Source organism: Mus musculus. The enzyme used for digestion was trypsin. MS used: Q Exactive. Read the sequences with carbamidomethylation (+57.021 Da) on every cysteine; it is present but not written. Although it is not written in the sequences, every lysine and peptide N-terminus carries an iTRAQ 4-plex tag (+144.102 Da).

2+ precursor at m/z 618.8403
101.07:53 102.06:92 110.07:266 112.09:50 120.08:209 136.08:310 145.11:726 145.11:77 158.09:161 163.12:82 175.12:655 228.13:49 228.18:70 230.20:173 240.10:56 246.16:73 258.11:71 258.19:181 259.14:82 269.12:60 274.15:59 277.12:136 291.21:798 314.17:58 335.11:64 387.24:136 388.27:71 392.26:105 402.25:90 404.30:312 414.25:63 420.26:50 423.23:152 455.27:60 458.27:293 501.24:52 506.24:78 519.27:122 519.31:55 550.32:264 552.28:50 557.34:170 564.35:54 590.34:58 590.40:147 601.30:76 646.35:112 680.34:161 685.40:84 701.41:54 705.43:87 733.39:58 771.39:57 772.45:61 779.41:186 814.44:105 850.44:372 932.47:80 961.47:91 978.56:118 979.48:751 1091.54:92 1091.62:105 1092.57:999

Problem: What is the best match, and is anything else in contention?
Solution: IEAVQEFTR
Confidence: 99%

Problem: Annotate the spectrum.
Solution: imm Q = 101.07, imm E = 102.06, imm R-NH3 = 112.09, imm F = 120.08, tag ion = 145.11, y1-NH3 = 158.09, y1 = 175.12, a1 = 230.20, b1 = 258.19, y2-NH3 = 259.14, b2 = 387.24, y3 = 423.23, b3 = 458.27, y4 = 552.28, b4 = 557.34, y5 = 680.34, b5 = 685.40, y6 = 779.41, b6 = 814.44, y7 = 850.44, y8-H2O = 961.47, y8 = 979.48

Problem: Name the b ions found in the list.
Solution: b1, b2, b3, b4, b5 and b6.